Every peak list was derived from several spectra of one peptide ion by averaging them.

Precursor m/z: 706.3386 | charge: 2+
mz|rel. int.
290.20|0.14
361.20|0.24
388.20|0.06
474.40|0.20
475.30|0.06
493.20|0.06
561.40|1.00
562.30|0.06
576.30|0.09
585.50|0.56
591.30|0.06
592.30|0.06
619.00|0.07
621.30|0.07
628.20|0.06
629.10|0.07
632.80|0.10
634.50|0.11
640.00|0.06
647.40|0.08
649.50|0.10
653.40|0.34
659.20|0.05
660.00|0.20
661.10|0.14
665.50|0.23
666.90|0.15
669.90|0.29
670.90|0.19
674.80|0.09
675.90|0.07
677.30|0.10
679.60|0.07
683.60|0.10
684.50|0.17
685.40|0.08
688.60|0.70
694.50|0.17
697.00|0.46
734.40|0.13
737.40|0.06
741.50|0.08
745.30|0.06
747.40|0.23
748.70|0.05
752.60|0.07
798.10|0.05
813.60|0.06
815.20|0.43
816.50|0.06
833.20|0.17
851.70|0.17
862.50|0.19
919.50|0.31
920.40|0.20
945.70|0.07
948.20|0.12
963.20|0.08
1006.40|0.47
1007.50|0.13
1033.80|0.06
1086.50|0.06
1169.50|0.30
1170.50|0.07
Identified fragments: 290.20: y2, 361.20: y3, 388.20: b3-H2O, 474.40: y4, 493.20: b4, 561.40: y5, 562.30: y5+i, 585.50: y11²⁺, 647.40: b6-H2O, 665.50: b6, 697.00: prec-H2O²⁺, 734.40: b7-H2O, 747.40: y7, 862.50: y8, 919.50: y9, 1006.40: y10, 1007.50: y10+i, 1169.50: y11, 1170.50: y11+i
Putative peptide: EIYSGDSVSLADR, 99%
Mods: none
Formula: C59H94N16O24
Theoretical neutral mass: 1410.6627 Da
Matched intensity: 46%
Organism: Schizosaccharomyces pombe
Stretches of unproven order: E1-I2, S7-V8, D12-R13

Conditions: Species of origin: Schizosaccharomyces pombe. Fragmentation used: CID. MS2 resolution: low (0.5 m/z tolerance).